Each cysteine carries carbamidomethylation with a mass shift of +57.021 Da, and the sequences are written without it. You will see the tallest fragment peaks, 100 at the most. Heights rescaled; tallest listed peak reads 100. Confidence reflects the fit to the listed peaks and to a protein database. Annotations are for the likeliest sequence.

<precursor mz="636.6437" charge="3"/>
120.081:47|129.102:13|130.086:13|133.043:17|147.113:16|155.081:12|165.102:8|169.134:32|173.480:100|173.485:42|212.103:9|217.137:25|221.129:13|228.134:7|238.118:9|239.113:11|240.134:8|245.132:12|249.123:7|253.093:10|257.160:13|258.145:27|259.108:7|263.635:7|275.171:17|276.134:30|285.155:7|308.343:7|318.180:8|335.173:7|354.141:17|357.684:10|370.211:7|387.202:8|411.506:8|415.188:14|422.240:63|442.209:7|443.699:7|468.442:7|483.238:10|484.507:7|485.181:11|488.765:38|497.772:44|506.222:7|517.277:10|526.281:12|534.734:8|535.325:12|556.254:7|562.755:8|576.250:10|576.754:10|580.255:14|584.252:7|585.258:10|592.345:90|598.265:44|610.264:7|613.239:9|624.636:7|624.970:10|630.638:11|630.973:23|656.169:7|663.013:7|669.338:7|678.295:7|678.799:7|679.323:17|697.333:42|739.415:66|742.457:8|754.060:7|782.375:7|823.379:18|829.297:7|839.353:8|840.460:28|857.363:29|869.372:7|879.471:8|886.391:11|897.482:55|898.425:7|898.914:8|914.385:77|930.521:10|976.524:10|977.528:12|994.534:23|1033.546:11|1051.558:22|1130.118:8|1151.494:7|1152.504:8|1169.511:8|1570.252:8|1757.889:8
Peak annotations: F immonium (120.08); y1-H2O (129.10); y1-NH3 (130.09); C(cam) immonium (133.04); y1 (147.11); internal GP (155.08); internal GPG (212.10); a2 (217.14); internal TF-CO (221.13); internal TH (239.11); b2 (245.13); internal TF (249.12); internal HD (253.09); y2-H2O (257.16); y2-NH3 (258.15); y2 (275.17); internal FQ (276.13); internal FGI (318.18); internal THD (354.14); y6++ (370.21); y3 (422.24); b4 (483.24); internal MTHD (485.18); y9-H2O++ (488.77); y9++ (497.77); b9++ (506.22); y10-H2O++ (517.28); y10++ (526.28); b10++ (534.73); y4 (535.33); b11-H2O++ (576.25); b11-H2O++ 13C (576.75); b5-H2O (580.26); b11++ (585.26); y5 (592.35); b5 (598.27); precursor-H2O+++ (630.64); precursor-NH3+++ (630.97); a6 (669.34); b13-H2O++ (678.30); b13-H2O++ 13C (678.80); b6-H2O (679.32); b6 (697.33); y6 (739.42); b7-H2O (839.35); y7 (840.46); b7 (857.36); y8-H2O (879.47); a8 (886.39); y8 (897.48); b8 (914.39); y9-H2O (976.52); y9 (994.53); y10-H2O (1033.55); y10 (1051.56); b11-H2O (1151.49); b11-H2O 13C (1152.50); b11 (1169.51)
Matches:
1. LMTHDVCGPGTFGIFQK | 0.99
Modified residues: only the fixed ones
Elemental formula: C85H130N22O24S2
Calculated monoisotopic mass: 1906.9070 Da
Intensity explained: 71%
Backbone bonds with an ion: 14 of 16
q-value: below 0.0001
From protein: Aconitase/3-isopropylmalate dehydratase large subunit alpha/beta/alpha domain-containing protein (CHLRE_01g004500v5, A8JG03)
Location: 75-91
Taxon: Chlamydomonas reinhardtii
Observed mass: 1906.909 Da
Stretches of unproven order: L1-M2, T3-H4

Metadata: Species sampled: Chlamydomonas reinhardtii. Soluble secretome of mating Chlamydomonas reinhardtii gametes (plus and minus mixed) was analysed to find proteases and cleaved extracellular matrix proteins such as pherophorins. Proteins were fractionated by SDS-PAGE gel slices and identified by LC-MS/MS. Runs are replicate secretome preparations without a comparison between conditions. The sample: material: soluble secretome of mating gametes; extract: SDS-PAGE gel slice, tryptic digest. Protein digestion was performed with trypsin. The instrument was Orbitrap Fusion, and the fragmentation method was HCD.